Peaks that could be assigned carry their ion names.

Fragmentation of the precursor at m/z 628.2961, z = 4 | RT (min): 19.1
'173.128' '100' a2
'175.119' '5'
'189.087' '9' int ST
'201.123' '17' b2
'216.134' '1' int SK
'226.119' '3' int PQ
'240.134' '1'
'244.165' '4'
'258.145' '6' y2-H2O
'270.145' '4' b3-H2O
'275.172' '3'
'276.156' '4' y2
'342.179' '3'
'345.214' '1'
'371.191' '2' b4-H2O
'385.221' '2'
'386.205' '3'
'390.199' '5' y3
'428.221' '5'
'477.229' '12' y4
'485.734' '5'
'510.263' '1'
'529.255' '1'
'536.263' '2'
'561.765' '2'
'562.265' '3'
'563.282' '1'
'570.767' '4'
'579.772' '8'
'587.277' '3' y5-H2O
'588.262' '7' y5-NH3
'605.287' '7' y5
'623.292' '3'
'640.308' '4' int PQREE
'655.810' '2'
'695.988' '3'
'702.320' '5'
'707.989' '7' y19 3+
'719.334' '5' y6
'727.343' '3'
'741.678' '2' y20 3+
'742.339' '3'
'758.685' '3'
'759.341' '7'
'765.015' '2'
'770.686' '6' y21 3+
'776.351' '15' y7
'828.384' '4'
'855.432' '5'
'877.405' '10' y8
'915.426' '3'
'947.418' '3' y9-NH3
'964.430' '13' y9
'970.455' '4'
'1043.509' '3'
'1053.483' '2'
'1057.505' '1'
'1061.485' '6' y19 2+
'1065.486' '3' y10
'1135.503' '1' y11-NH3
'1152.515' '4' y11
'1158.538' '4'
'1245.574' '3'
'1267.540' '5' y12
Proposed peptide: SLSTPQREESKDSTSTGNQSNEK [0.99]
Chemical formula: C98H164N32O45
Monoisotopic mass: 2509.1528 Da
Error: +1.0 ppm
Intensity explained: 69%
Cleavages seen: 14 of 22
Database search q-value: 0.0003
Protein: Arrestin-related trafficking adapter 3 (ALY2, P47029)
Taxon: Saccharomyces cerevisiae
Measured neutral mass: 2509.155 Da
Stretches of unproven order: S1-L2, P5-K11, E22-K23

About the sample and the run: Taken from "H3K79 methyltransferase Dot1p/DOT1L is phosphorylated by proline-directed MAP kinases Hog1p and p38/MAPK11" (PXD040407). The analysed material came from Saccharomyces cerevisiae. Peptides analysed by nano-LC-MS/MS with HCD on an Orbitrap (Q Exactive). Experimental condition: material: purified Dot1p protein (gel band). Cleaved with trypsin. Analysis was carried out on Q Exactive HF.